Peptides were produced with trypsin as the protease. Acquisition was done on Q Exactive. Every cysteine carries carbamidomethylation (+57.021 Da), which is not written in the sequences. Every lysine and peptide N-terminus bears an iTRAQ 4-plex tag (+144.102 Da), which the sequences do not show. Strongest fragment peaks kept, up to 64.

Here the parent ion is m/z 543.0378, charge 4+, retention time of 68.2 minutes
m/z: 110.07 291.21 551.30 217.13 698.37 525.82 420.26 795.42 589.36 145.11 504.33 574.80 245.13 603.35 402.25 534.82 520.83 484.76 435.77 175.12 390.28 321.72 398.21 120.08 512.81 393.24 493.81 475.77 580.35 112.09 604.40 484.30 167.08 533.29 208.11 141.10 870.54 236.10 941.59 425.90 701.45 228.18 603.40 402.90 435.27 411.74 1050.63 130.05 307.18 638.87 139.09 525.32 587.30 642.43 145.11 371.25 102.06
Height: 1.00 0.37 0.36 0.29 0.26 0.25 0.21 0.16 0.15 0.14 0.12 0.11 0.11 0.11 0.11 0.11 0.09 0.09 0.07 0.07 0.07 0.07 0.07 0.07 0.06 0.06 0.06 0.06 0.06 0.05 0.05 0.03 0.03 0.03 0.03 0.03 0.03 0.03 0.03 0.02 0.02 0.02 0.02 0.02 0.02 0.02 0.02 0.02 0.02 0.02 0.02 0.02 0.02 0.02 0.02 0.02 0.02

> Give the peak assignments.
imm. E at 102.06; imm. H at 110.07; imm. R-NH3 at 112.09; imm. F at 120.08; tag ion at 145.11; int. PF-CO at 217.13; int. PF at 245.13; y1+ at 291.21; b3-H3PO4++ at 321.72; b4-H3PO4++ at 371.25; y5++ at 398.21; y2-H2O+ at 402.25; y2+ at 420.26; b5-H3PO4++ at 435.77; b6-H3PO4++ at 484.30; b5++ at 484.76; b6++ at 533.29; b7-H3PO4++ at 534.82; y3+ at 551.30; b7-H2O++ at 574.80; b8-H3PO4++ at 603.35; b9-H3PO4++ at 638.87; b3-H3PO4+ at 642.43; y4+ at 698.37; y5+ at 795.42; b5-H3PO4+ at 870.54

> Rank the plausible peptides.
RKS[Phospho]VEPTHAPFMEK (confidence 0.99)

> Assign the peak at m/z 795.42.
The peak at m/z 795.42 comes from y5+, that is, the last 5 residues (PFMEK), charge 1+.

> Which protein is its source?
Microtubule-actin cross-linking factor 1, isoforms 6/7 (Macf1, Q69ZZ9), residues 2863 to 2876.

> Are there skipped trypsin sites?
2 (after R1 and K2).

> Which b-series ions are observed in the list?
b5 and b6.